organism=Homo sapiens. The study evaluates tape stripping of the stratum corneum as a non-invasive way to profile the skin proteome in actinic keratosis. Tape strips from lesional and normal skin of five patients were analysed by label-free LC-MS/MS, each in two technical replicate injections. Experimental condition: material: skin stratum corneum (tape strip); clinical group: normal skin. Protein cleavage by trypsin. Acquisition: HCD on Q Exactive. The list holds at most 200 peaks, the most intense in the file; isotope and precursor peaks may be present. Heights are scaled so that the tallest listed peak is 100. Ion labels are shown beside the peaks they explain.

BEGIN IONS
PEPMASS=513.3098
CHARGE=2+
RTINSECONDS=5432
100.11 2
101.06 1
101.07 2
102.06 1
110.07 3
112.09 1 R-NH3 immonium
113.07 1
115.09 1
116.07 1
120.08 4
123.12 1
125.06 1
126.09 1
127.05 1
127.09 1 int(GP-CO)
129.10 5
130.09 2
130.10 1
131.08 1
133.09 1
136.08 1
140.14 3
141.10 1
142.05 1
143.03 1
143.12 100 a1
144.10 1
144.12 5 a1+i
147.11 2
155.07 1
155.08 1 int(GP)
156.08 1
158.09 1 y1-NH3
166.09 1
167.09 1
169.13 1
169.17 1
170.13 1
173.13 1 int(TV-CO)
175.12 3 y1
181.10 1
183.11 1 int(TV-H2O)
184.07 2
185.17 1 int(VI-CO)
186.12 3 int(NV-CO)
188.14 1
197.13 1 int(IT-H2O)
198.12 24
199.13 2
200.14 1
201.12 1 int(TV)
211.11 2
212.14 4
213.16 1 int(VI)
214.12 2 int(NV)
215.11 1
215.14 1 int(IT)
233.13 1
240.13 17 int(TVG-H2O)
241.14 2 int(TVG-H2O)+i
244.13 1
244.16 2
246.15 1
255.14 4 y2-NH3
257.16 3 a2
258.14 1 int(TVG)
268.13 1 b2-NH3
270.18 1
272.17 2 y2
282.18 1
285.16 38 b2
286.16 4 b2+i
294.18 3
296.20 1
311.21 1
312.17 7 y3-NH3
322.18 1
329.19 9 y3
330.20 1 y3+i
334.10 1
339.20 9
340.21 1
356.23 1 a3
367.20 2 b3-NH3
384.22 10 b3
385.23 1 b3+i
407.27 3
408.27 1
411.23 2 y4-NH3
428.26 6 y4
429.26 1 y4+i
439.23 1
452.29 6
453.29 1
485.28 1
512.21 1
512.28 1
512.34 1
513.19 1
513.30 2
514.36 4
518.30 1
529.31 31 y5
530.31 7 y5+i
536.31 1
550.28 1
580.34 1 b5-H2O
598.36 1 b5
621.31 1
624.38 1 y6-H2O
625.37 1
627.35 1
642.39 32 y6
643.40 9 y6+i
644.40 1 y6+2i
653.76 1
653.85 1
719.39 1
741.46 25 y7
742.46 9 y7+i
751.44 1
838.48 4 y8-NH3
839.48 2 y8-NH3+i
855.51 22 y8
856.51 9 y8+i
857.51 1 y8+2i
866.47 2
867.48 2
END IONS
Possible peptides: {"[Carbamidomethyl]-LNVITVGPR": 0.85, "another sequence or form": 0.15}
Calculated mass: 1024.6029 Da | Mass error: +2.1 ppm | Backbone bonds with an ion: 8 of 8 | From protein: Catalase (CAT, P04040) | Location: 39-47 | Stretches of unproven order: none